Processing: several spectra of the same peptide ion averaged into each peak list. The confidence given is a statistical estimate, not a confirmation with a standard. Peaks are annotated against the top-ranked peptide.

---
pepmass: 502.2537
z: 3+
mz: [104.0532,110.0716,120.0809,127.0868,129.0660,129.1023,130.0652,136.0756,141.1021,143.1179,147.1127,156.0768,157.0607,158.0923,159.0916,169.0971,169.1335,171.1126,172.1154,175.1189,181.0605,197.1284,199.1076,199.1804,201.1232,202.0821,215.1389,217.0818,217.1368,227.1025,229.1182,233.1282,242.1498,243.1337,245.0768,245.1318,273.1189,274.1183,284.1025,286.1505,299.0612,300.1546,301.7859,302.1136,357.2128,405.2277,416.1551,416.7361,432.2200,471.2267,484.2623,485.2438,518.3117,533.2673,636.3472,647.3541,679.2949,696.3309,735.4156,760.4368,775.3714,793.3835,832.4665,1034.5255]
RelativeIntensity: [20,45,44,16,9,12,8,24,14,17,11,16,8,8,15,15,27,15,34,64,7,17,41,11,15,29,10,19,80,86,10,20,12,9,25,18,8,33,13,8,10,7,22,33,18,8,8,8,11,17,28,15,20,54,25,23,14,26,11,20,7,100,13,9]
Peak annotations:
104.0532	imm M
136.0756	imm Y
158.0923	y1-17
175.1189	y1
217.1368	a2
245.1318	b2
286.1505	y2-18
432.2200	y3
471.2267	b4
533.2673	y4
696.3309	y5
775.3714	y6-18
793.3835	y6
1034.5255	y8
Proposed peptide: MLPELQPYTQER
Match confidence: 0.99
Modifications: none
Cleavages seen: 7 of 11
From protein: Uncharacterized protein YahJ (yahJ, P77554)
Protein positions: 154-165
Species: Escherichia coli
Order not fixed by the main ion series: M1-L2, P3-E4, L5-Q6, Q10-E11

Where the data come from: Sample: Escherichia coli. Peptide fragmentation: HCD.